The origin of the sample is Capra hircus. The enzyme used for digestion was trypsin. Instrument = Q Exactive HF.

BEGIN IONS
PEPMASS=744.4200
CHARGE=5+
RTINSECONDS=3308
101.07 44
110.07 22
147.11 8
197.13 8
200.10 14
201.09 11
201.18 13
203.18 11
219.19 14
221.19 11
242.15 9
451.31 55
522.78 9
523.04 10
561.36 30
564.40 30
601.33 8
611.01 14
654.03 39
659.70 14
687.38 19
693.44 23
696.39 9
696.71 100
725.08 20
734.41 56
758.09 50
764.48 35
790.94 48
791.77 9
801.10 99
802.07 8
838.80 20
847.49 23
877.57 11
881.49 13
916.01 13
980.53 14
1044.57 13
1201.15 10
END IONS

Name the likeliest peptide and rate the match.
[+304.2054]-RK[+304.2054]LDGEASDLHEQIAELQAQIAELK[+304.2054] (almost certain)

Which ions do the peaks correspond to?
{"101.07": "Imm-Q", "110.07": "Imm-H", "200.10": "QA internal", "201.09": "EA internal", "242.15": "QI internal", "451.31": "y1+", "561.36": "b4++", "564.40": "y2+", "611.01": "b11+++", "654.03": "b12+++", "693.44": "y3+", "696.71": "b13+++", "734.41": "b14+++", "758.09": "b15+++", "764.48": "y4+", "790.94": "b9++", "801.10": "b16+++", "838.80": "b17+++", "847.49": "b10++", "877.57": "y5+", "881.49": "b18+++", "916.01": "b11++", "980.53": "b12++", "1044.57": "b13++", "1201.15": "b16++"}